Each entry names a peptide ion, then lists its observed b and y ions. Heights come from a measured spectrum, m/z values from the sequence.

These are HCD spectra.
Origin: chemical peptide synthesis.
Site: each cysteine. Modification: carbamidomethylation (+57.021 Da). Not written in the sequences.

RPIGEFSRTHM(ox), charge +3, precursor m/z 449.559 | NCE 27
166.053 35 y1
254.161 4 b2
303.112 4 y2
367.245 4 b3
397.684 13 y6 2+
424.267 7 b4
472.259 7 b8 2+
522.783 13 b9 2+
553.309 27 b5
591.312 100 b10 2+
595.785 11 y10 2+
647.293 9 y5
700.378 4 b6
794.361 4 y6
980.425 2 y8

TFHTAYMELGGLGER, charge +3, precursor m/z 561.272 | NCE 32
175.119 6 y1
237.637 2 y4 2+
304.162 2 y2
351.201 3 y7 2+
361.183 21 y3
386.182 5 b3
426.689 1 b7 2+
474.267 6 y4
487.230 4 b4
491.210 3 b8 2+
531.289 25 y5
558.267 10 b5
588.310 100 y6
701.394 24 y7
721.330 19 b6
830.437 8 y8
852.371 11 b7
981.413 22 b8
1208.541 2 b11

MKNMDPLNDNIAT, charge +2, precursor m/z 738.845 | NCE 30
120.066 33 y1
191.103 50 y2
260.143 27 b2
304.187 2 y3
374.186 17 b3
472.720 6 b8 2+
505.226 15 b4
530.234 22 b9 2+
533.257 15 y5
587.255 52 b10 2+
620.253 100 b5
643.797 44 b11 2+
647.299 3 y6
679.316 16 b12 2+
830.390 33 b7
857.436 20 y8
944.433 9 b8
1059.460 17 b9
1173.503 82 b10
1286.587 21 b11
1357.624 4 b12